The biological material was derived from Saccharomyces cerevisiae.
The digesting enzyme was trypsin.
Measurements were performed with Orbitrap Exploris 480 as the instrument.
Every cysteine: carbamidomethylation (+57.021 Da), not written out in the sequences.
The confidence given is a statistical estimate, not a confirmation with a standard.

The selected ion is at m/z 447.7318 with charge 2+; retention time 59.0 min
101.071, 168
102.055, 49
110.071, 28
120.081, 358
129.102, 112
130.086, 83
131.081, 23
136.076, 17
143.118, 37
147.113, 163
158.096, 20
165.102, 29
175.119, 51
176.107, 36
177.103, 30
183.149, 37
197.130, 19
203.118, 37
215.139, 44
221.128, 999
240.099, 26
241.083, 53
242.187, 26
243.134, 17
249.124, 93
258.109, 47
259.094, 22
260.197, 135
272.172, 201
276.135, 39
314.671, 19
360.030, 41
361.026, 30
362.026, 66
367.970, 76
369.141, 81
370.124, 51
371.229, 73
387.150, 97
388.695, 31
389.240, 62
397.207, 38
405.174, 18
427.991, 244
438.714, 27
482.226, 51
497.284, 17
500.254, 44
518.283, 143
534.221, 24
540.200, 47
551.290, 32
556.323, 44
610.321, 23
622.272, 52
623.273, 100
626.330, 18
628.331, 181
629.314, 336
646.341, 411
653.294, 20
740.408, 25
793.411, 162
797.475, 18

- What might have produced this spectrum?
  TFQEELK (prob. 99%)

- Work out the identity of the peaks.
  101.071: Imm-Q; 102.055: Imm-E; 120.081: Imm-F; 129.102: y_1-18; 130.086: y_1-17; 147.113: y_1; 215.139: int(EL-28); 221.128: a_2; 240.099: int(QE-18); 241.083: int(EE-18); 242.187: y_2-18; 243.134: int(EL); 249.124: b_2; 258.109: int(QE); 259.094: int(EE); 260.197: y_2; 276.135: int(FQ); 314.671: y_5-18^2; 369.141: int(QEE-18); 371.229: y_3-18; 387.150: int(QEE); 388.695: y_6-17^2; 389.240: y_3; 397.207: y_6^2; 518.283: y_4; 534.221: int(FQEE); 628.331: y_5-18; 629.314: y_5-17; 646.341: y_5; 793.411: y_6

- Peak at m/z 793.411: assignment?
  The signal at m/z 793.411 is annotated y_6: the last 6 residues (FQEELK), charge 1+.

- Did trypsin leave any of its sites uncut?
  Zero missed sites.

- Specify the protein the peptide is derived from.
  Mitochondrial translation factor ATP22 (ATP22, P50273), residues 301 to 307.

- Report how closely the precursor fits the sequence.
  theoretical_mz=447.7320; error=-0.4 ppm.